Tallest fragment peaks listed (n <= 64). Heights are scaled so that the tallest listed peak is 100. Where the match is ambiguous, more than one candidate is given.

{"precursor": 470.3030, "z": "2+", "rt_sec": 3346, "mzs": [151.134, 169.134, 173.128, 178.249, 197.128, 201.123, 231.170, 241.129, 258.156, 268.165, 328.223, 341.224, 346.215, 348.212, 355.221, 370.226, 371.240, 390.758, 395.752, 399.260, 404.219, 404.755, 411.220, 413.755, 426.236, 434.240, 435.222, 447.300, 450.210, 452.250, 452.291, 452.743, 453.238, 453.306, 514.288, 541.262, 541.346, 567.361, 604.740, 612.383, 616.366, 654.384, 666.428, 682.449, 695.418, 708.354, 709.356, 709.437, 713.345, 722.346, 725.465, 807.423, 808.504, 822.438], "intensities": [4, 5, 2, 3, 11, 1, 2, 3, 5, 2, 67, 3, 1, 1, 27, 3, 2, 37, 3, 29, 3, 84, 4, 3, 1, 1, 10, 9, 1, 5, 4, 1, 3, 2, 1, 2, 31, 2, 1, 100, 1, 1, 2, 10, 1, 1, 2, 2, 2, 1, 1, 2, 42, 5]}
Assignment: TRIGLAPVL
Estimated confidence: 99%
PTMs: none
Chemical formula: C43H78N12O11
Precursor error: +0.2 ppm
Share of listed intensity explained: 77%
Order not fixed by the main ion series: T1-R2, G4-L5
Identified fragments: 231.170 = y2, 328.223 = y3, 399.260 = y4, 682.449 = y7, 258.156 = b2, 371.240 = b3, 541.346 = b5, 612.383 = b6, 709.437 = b7, 355.221 = b7^2, 808.504 = b8, 404.755 = b8^2, 241.129 = b2-17, 346.215 = b7-18^2, 395.752 = b8-18^2, 169.134 = int. PV-28, 197.128 = int. PV, 268.165 = int. APV

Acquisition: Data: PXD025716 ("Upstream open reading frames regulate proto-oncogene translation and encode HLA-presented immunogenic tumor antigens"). Sample origin: Homo sapiens. Sample details: material: CD34-enriched hematopoietic progenitor cells from mobilized blood; clinical group: benign (no hematological malignancy); extract: HLA class I peptides (W6/32 immunoaffinity); method: nano-LC-MS/MS, Orbitrap Fusion Lumos, CID, positive. The peptides were measured without protease digestion. Method used for fragmentation: CID.